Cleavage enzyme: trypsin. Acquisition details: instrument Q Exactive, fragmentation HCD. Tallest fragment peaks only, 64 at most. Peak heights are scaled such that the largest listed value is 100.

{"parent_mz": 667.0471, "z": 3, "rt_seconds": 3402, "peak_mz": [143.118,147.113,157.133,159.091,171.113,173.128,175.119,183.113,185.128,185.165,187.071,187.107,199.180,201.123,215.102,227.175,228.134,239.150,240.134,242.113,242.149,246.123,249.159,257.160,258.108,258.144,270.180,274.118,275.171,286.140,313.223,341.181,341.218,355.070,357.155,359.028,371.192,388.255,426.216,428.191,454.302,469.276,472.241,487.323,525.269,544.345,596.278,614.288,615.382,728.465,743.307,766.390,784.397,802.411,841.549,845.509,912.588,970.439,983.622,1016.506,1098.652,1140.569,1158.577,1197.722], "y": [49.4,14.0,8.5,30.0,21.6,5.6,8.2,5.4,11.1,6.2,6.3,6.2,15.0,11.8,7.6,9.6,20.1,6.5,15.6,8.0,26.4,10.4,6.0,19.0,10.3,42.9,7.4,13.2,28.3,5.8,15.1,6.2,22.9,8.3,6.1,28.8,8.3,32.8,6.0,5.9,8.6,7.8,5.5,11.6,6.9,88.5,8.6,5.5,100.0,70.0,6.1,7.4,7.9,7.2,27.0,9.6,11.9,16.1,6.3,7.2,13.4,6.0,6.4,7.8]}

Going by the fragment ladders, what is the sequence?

The 3+ precursor ion, m/z 667.0471, has neutral mass 1998.119 Da.

We read the y series from the C-terminus, starting from water plus a proton (19.018):
y1 147.113: +128.095 = K
y2 275.171: +128.058 = Q
y3 388.255: +113.084 = L/I
y4 487.323: +99.068 = V
y5 544.345: +57.022 = G
y6 615.382: +71.037 = A
y7 728.465: +113.083 = L/I
y8 841.549: +113.084 = L/I
y9 912.588: +71.039 = A
y10 983.622: +71.034 = A
y11 1098.652: +115.030 = D
y12 1197.722: +99.070 = V
Gap between the last y ion and the whole peptide (MH+): 801.40 = a gap, not read here

For the b series, read from the N-terminus and start from a proton (1.007):
b2 171.113: +170.106 = a gap consistent with A + V, or G + L/I
b3 258.144: +87.031 = S
b? 802.411: +544.267 = a gap, not read here
b? 1016.506: +214.095 = a gap consistent with D + V
b? 1158.577: +142.071 = perhaps A + A

These steps get as far as [170.106 Da]S[544.267 Da]VDAALLAGVLQK, leaving the gaps open. Mass does not tell L from I, so L stands for either.

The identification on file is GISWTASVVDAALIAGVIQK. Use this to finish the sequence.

170.106 Da is GI, whose residues add up to 170.106.
544.267 Da is WTASV, whose residues add up to 544.265.
Total: 1998.115 Da calculated, 1998.119 Da from the precursor.

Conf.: confident, 99%
Labelled peaks: 143.12 -> a2 | 147.11 -> y1 | 157.13 -> internal AL-CO | 159.09 -> immonium W | 171.11 -> b2 | 173.13 -> internal IS-CO | 183.11 -> internal IS-H2O | 185.13 -> internal AL | 187.07 -> internal DA | 187.11 -> internal SV | 199.18 -> internal LI-CO | 201.12 -> internal IS | 215.10 -> internal VD | 227.18 -> internal LI | 228.13 -> internal AGV | 240.13 -> b3-H2O | 242.15 -> internal IQ | 246.12 -> internal SW-CO | 257.16 -> y2-H2O | 258.11 -> internal DAA | 258.14 -> b3 | 270.18 -> internal GVI | 274.12 -> internal SW | 275.17 -> y2 | 286.14 -> internal VDA | 341.22 -> internal VIQ | 371.19 -> internal DAAL | 388.26 -> y3 | 426.22 -> b4-H2O | 487.32 -> y4 | 544.35 -> y5 | 615.38 -> y6 | 728.47 -> y7 | 784.40 -> b8-H2O | 802.41 -> b8 | 841.55 -> y8 | 912.59 -> y9 | 983.62 -> y10 | 1016.51 -> b10 | 1098.65 -> y11 | 1140.57 -> b12-H2O | 1158.58 -> b12 | 1197.72 -> y12